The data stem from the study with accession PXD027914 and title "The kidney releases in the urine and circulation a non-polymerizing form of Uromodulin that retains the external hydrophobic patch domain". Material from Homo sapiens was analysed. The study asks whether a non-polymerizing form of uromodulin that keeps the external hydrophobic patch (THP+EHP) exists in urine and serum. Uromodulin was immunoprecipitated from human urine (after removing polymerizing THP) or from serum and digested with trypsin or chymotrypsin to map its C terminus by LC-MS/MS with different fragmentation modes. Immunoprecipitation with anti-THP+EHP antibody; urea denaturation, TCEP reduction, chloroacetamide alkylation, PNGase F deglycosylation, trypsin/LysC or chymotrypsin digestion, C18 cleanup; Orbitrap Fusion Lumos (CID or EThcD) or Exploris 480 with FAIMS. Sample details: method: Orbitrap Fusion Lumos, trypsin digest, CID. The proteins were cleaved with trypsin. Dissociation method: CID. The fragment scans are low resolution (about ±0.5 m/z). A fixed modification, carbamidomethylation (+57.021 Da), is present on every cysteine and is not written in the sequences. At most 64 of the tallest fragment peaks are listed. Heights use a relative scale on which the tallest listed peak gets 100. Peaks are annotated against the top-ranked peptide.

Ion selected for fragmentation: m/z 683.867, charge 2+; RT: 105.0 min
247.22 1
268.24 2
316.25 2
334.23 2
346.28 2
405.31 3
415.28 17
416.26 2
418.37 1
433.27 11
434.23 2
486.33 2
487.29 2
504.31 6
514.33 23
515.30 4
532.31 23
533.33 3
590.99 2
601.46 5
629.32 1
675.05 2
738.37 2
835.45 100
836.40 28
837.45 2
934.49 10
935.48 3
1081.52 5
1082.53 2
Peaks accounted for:
ion	m/z
y7	835.45
y8	934.49
y9	1081.52
b4	433.27
b5	532.31
b6	629.32
b3-H2O	268.24
b4-H2O	415.28
b5-H2O	514.33
a4	405.31
a5	504.31
b4 iso1	434.23
b5 iso1	533.33
y7 iso1	836.40
y8 iso1	935.48
y9 iso1	1082.53
Peptide: VSVFVPPRDGFF
ID confidence: 0.99
Other possibilities: -
Modified residues: none
Formula: C67H95N15O16
Bond coverage: 4 of 11
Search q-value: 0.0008
Precursor neutral mass: 1365.719 Da